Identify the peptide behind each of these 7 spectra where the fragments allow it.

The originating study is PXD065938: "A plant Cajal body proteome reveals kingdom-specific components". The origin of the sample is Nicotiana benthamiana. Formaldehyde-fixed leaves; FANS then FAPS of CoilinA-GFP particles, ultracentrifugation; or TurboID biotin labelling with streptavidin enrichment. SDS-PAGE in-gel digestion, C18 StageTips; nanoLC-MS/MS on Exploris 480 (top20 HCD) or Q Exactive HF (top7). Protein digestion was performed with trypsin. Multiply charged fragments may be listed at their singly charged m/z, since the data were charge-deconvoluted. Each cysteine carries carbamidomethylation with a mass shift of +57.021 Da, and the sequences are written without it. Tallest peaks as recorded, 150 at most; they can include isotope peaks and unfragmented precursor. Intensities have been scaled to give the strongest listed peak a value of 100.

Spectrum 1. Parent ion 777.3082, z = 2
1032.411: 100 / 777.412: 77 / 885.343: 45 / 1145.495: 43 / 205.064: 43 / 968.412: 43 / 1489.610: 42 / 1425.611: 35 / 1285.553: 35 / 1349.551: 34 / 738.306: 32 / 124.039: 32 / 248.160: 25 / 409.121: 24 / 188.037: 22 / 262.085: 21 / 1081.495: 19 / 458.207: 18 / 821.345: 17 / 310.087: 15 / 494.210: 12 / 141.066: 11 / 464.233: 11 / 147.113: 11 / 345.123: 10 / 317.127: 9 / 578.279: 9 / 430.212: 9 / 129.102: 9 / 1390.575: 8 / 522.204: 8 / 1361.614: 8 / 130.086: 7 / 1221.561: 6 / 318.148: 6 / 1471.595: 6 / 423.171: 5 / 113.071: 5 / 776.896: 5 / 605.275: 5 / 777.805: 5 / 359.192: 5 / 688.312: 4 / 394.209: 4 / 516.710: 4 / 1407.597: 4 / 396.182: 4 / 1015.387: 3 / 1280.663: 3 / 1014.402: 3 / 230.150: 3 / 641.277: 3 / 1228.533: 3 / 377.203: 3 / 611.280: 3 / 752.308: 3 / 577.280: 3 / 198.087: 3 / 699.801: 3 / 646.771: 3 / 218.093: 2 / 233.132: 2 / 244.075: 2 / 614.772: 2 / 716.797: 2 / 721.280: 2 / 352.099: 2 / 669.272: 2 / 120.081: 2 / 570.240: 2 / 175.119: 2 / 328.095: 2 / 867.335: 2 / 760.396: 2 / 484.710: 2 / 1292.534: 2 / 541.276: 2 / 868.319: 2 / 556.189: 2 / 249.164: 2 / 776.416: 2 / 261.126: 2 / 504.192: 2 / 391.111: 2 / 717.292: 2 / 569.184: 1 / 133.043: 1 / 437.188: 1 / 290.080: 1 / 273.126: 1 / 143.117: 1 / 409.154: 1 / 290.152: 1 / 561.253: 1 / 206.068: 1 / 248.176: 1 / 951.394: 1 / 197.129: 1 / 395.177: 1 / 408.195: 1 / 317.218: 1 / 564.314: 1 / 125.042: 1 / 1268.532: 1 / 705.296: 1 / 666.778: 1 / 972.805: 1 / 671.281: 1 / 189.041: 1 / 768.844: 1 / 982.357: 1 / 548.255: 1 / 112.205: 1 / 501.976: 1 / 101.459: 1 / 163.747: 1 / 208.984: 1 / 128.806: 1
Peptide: GMGM(diox)IFM(ox)CNSETK [80%]; or GM(diox)GMIFM(ox)CNSETK [10%]; or none of these [10%]
Ions assigned for the leading candidate: 147.113: y1 | 248.160: y2 | 377.203: y3 | 464.233: y4 | 578.279: y5 | 738.306: y6 | 885.343: y7 | 1032.411: y8 | 516.710: y8^2 | 1145.495: y9 | 409.121: b4 | 522.204: b5 | 669.272: b6 | 129.102: y1-H2O | 130.086: y1-NH3 | 230.150: y2-H2O | 359.192: y3-H2O | 561.253: y5-NH3 | 721.280: y6-NH3 | 821.345: y7-CH4SO | 867.335: y7-H2O | 868.319: y7-NH3 | 968.412: y8-CH4SO | 1014.402: y8-H2O | 1015.387: y8-NH3 | 484.710: y8-CH4SO^2 | 1081.495: y9-CH4SO | 391.111: b4-H2O | 504.192: b5-H2O | 752.308: b7-CH4SO | 218.093: a3 | 494.210: a5 | 641.277: a6 | 352.099: internal-MGM(diox) | 408.195: internal-IFM(ox) | 569.184: internal-FM(ox)CN | 120.081: immonium F | 133.043: immonium C(cam) | 249.164: y2 isotope

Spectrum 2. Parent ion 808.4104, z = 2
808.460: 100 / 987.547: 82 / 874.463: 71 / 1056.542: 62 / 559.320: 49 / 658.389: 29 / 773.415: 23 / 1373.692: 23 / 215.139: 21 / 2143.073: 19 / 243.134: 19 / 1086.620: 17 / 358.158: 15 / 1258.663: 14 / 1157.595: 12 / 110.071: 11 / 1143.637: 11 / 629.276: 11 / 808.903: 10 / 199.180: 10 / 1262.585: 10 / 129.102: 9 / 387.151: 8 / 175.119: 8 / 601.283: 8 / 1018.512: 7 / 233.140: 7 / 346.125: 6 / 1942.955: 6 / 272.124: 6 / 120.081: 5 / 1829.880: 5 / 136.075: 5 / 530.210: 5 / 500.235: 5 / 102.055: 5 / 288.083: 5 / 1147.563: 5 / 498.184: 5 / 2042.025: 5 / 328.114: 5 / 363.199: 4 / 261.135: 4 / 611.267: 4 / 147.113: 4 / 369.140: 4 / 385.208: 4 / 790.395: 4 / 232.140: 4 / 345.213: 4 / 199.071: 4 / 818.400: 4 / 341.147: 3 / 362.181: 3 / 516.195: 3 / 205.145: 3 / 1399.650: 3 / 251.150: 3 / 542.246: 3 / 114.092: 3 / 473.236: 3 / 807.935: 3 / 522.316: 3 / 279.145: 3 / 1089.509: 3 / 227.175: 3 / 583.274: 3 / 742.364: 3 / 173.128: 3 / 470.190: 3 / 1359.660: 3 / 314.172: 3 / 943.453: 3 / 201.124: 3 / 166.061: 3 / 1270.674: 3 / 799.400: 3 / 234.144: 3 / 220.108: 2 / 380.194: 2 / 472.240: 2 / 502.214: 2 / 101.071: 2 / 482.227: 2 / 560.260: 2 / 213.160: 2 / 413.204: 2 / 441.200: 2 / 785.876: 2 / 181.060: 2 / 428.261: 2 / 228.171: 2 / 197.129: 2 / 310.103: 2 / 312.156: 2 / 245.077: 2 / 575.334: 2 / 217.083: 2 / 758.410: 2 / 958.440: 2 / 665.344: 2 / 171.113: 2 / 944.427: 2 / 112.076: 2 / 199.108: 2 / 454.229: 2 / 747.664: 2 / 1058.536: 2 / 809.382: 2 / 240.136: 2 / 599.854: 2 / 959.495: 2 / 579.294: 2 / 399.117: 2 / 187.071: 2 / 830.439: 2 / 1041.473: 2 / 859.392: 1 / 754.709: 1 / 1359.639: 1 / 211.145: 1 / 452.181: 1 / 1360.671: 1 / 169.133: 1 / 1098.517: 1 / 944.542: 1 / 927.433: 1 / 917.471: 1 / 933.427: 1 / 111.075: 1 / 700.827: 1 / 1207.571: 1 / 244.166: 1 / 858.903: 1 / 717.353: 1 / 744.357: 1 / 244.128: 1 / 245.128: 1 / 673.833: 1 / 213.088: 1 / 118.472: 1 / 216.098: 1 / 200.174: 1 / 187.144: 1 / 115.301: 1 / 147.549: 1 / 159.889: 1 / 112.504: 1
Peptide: LEDN(deam)GVITDVPVTSR [99%]
Ions assigned: 175.119: y1 | 363.199: y3 | 559.320: y5 | 658.389: y6 | 773.415: y7 | 874.463: y8 | 987.547: y9 | 1086.620: y10 | 1143.637: y11 | 1258.663: y12 | 1373.692: y13 | 243.134: b2 | 358.158: b3 | 530.210: b5 | 629.276: b6 | 742.364: b7 | 958.440: b9 | 611.267: b6-H2O | 215.139: a2 | 502.214: a5 | 601.283: a6 | 799.400: precursor-H2O^2 | 169.133: internal-VP-CO | 173.128: internal-VT-CO | 197.129: internal-VP | 199.071: internal-TD-H2O | 201.124: internal-VT | 213.160: internal-VI | 217.083: internal-TD | 245.077: internal-ED | 272.124: internal-N(deam)GV | 288.083: internal-DN(deam)G | 312.156: internal-DVP | 385.208: internal-N(deam)GVI | 387.151: internal-DN(deam)GV | 413.204: internal-TDVP | 102.055: immonium E

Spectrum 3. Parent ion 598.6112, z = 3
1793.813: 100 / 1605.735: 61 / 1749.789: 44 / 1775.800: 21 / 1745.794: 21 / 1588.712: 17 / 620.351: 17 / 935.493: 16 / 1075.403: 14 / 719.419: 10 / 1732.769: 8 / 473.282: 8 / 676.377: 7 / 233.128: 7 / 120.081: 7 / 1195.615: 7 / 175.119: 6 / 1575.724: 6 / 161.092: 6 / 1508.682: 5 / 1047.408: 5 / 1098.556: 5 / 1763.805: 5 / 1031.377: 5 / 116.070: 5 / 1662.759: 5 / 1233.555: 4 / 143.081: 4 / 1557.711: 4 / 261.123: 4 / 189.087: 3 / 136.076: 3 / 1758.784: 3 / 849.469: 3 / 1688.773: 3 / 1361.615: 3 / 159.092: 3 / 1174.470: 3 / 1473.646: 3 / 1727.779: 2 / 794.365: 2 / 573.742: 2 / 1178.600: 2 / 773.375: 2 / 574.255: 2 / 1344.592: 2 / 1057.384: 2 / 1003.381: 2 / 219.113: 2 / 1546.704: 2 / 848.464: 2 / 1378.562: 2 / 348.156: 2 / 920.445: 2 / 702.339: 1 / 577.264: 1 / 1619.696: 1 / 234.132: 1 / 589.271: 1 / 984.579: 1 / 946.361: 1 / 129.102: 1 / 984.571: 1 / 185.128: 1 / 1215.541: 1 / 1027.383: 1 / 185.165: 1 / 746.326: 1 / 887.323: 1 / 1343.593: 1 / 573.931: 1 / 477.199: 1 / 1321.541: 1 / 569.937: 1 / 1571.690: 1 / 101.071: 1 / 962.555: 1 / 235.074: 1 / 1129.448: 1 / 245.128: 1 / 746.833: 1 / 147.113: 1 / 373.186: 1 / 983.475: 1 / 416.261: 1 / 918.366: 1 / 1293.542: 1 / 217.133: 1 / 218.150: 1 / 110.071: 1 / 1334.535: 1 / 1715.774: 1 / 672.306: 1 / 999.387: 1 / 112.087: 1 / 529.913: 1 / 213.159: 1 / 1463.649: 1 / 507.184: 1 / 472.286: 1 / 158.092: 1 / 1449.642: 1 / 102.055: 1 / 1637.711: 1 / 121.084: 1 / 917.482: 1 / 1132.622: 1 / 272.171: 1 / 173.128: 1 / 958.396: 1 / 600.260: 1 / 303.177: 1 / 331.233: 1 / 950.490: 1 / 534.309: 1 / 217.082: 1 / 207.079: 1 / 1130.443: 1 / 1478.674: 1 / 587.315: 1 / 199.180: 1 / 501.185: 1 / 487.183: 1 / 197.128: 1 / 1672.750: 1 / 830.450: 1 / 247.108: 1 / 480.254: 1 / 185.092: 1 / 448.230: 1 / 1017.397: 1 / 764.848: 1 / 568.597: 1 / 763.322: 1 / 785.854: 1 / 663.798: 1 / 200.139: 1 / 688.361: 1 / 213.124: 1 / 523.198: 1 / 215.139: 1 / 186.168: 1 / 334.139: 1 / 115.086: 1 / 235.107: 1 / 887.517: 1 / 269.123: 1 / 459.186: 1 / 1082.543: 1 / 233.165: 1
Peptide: no confident match

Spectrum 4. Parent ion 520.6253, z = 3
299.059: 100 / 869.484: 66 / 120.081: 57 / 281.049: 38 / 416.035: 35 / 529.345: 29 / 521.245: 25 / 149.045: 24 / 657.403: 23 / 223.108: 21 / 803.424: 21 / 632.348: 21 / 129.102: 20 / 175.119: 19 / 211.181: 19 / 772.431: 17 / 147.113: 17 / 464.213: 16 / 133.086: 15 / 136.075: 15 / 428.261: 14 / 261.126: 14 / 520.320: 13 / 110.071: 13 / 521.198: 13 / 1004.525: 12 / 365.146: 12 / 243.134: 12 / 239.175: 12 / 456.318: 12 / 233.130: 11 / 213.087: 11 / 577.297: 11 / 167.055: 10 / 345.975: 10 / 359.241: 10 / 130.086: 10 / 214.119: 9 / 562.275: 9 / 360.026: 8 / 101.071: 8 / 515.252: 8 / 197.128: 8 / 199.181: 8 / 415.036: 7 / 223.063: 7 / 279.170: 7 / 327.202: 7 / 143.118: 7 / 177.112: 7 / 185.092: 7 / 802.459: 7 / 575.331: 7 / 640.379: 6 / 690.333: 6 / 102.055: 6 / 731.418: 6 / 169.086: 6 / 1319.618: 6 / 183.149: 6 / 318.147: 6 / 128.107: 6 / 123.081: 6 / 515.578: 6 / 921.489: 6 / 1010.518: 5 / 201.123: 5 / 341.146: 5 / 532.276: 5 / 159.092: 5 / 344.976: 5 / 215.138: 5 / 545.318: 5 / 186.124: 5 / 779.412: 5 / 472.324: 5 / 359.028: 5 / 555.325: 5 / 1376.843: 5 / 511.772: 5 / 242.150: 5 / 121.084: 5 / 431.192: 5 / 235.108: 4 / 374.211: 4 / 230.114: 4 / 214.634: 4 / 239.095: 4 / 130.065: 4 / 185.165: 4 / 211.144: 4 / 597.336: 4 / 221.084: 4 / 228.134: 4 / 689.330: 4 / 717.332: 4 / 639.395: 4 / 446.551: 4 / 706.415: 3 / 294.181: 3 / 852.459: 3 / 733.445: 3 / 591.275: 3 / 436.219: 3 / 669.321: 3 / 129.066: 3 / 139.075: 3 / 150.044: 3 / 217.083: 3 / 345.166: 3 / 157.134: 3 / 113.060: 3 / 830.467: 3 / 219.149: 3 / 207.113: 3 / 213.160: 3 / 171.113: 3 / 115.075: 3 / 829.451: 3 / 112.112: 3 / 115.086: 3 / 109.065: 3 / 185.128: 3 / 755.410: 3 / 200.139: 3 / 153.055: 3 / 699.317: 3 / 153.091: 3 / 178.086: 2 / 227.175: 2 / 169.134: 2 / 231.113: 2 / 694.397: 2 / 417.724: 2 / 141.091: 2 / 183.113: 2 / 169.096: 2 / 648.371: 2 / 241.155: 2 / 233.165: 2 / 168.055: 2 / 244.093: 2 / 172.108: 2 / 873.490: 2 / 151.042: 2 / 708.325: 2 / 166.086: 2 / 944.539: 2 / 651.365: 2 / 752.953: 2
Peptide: SYNVLIPDQGIALR via the M+1 peak [99%]
Ions assigned: 175.119: y1 | 359.241: y3 | 472.324: y4 | 529.345: y5 | 657.403: y6 | 772.431: y7 | 869.484: y8 | 365.146: b3 | 464.213: b4 | 577.297: b5 | 640.379: y6-NH3 | 755.410: y7-NH3 | 852.459: y8-NH3 | 223.108: a2 | 436.219: a4 | 242.150: internal-GIA | 327.202: internal-NVL | 341.146: internal-PDQ | 101.071: immonium Q | 136.075: immonium Y

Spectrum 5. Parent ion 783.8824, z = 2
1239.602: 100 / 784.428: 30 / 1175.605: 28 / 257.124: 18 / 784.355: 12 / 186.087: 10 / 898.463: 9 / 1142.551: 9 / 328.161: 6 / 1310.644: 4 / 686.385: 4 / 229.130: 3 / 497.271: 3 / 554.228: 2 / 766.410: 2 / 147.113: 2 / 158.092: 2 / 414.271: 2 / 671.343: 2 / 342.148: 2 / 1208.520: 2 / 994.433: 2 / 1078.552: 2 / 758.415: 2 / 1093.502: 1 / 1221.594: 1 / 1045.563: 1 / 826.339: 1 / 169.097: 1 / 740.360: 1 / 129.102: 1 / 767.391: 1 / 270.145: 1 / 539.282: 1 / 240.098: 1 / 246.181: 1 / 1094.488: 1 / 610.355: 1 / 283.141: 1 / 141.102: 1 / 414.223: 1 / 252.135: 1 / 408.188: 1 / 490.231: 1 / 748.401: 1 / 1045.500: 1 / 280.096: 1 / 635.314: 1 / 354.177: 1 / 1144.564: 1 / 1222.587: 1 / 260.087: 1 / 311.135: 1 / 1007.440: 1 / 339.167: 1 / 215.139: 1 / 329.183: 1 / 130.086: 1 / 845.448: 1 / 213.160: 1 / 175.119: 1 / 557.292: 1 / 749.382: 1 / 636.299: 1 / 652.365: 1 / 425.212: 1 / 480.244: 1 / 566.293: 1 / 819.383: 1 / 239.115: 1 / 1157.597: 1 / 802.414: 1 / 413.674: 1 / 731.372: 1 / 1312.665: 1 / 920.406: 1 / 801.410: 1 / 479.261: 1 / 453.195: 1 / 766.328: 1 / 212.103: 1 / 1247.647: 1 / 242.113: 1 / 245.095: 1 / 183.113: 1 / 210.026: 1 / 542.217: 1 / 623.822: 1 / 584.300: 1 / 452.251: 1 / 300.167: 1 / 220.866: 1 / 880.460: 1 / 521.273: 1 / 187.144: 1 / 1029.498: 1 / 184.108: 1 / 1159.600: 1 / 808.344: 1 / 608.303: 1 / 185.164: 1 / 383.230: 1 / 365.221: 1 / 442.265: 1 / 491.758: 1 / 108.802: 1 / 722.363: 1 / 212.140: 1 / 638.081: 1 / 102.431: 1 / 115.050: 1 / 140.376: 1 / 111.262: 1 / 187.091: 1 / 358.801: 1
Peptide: NAAAPPM(ox)PN(deam)GNTPAVK [90%]
Ions assigned: 147.113: y1 | 246.181: y2 | 414.271: y4 | 686.385: y7 | 801.410: y8 | 898.463: y9 | 1045.500: y10 | 1142.551: y11 | 1239.602: y12 | 1310.644: y13 | 186.087: b2 | 257.124: b3 | 328.161: b4 | 425.212: b5 | 129.102: y1-H2O | 130.086: y1-NH3 | 880.460: y9-H2O | 1078.552: y11-CH4SO | 1175.605: y12-CH4SO | 1221.594: y12-H2O | 239.115: b3-H2O | 240.098: b3-NH3 | 311.135: b4-NH3 | 408.188: b5-NH3 | 158.092: a2 | 229.130: a3 | 300.167: a4 | 141.102: internal-AP-CO | 169.097: internal-AP | 245.095: internal-PM(ox) | 252.135: internal-TPA-H2O | 270.145: internal-TPA | 342.148: internal-PPM(ox) | 554.228: internal-PPM(ox)PN(deam) | 187.091: b2 isotope | 1222.587: y12-H2O isotope

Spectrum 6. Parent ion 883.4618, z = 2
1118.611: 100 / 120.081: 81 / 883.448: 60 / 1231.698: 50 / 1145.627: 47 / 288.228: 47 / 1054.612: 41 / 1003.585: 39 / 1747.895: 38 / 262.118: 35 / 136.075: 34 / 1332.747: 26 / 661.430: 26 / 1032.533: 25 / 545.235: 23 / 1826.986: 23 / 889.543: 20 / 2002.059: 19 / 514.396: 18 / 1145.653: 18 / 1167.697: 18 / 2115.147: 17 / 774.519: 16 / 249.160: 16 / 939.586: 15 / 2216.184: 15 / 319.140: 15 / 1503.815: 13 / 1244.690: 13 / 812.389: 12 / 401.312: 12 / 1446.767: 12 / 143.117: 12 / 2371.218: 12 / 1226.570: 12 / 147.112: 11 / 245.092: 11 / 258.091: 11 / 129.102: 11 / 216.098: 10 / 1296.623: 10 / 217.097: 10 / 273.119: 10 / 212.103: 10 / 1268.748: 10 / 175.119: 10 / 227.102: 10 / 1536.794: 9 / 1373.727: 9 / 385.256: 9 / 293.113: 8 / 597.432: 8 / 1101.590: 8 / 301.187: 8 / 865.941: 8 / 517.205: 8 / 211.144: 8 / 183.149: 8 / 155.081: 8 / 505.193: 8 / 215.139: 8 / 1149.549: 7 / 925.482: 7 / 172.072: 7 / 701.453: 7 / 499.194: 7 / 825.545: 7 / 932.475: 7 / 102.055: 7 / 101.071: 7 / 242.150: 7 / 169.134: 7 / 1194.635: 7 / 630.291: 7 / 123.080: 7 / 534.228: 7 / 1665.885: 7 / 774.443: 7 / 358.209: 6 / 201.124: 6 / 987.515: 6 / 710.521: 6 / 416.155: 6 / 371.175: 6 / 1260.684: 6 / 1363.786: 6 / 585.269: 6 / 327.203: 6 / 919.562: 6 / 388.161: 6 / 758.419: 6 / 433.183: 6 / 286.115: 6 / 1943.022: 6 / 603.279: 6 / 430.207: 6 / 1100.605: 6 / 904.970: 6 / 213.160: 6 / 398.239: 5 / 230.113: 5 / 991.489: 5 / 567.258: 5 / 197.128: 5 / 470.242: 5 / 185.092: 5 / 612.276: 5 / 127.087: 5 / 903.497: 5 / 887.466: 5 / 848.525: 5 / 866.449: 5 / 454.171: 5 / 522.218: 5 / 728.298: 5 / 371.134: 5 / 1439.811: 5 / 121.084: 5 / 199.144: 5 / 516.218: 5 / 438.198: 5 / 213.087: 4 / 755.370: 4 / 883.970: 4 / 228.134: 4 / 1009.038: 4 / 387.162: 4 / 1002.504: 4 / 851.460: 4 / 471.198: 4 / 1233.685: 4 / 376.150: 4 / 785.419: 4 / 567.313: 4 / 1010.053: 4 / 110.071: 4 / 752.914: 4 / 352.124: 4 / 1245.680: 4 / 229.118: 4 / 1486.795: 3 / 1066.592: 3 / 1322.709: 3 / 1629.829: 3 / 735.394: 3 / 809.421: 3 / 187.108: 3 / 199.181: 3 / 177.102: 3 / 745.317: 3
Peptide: QTYEVIEEFIEPLR [85%]; or none of these [15%]
Ions assigned: 175.119: y1 | 385.256: y3 | 774.443: y6 | 903.497: y7 | 1032.533: y8 | 1145.627: y9 | 1244.690: y10 | 1373.727: y11 | 1536.794: y12 | 230.113: b2 | 522.218: b4 | 212.103: b2-H2O | 213.087: b2-NH3 | 376.150: b3-NH3 | 505.193: b4-NH3 | 603.279: b5-H2O | 101.071: a1 | 883.448: precursor^2 | 102.055: immonium E | 120.081: immonium F | 136.075: immonium Y | 121.084: immonium F isotope

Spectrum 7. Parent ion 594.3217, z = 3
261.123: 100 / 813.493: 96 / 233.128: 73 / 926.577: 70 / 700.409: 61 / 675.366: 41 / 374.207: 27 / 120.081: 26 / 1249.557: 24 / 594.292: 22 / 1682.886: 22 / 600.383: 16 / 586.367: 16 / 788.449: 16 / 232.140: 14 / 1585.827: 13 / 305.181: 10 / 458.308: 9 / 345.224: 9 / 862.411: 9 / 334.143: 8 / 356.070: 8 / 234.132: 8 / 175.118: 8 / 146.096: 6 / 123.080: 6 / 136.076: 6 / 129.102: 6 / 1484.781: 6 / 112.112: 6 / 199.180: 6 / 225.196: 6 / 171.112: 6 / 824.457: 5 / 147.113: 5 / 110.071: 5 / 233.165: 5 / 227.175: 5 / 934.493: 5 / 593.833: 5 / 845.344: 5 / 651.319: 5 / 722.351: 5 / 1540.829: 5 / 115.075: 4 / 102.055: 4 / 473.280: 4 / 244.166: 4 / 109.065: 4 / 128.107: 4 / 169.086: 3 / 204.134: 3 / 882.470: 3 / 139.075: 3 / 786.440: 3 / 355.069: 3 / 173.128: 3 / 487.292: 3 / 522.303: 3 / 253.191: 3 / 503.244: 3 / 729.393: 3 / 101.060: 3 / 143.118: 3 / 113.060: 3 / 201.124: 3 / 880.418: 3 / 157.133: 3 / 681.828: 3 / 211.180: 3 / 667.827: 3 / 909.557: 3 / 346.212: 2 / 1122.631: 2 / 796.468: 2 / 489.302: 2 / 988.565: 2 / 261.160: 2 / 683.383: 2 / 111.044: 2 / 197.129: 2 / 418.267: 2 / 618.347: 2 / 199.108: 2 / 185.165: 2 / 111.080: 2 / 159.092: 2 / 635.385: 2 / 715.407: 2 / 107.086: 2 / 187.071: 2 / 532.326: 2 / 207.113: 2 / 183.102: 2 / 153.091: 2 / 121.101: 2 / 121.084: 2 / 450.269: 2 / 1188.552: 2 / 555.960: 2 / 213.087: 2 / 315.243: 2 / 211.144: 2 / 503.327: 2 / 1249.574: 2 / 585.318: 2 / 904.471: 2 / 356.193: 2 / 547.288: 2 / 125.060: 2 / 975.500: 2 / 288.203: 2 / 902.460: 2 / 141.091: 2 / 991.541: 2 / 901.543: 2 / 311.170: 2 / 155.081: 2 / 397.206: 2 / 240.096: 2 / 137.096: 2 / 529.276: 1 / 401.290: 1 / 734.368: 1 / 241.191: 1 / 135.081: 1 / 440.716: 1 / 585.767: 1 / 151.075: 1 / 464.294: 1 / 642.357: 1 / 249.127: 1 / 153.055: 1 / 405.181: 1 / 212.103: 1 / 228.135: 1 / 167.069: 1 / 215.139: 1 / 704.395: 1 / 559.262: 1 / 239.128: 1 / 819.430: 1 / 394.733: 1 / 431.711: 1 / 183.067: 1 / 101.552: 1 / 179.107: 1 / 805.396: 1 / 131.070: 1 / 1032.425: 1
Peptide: VAM(diox)IGFAASLLGEAITGK [90%]
Ions assigned: 147.113: y1 | 204.134: y2 | 305.181: y3 | 418.267: y4 | 489.302: y5 | 618.347: y6 | 675.366: y7 | 788.449: y8 | 394.733: y8^2 | 901.543: y9 | 988.565: y10 | 171.112: b2 | 334.143: b3 | 651.319: b6 | 722.351: b7 | 880.418: b9 | 129.102: y1-H2O | 201.124: y4-NH3^2 | 715.407: y15-H2O^2 | 862.411: b9-H2O | 975.500: b10-H2O | 143.118: a2 | 102.055: immonium E | 120.081: immonium F | 121.084: immonium F isotope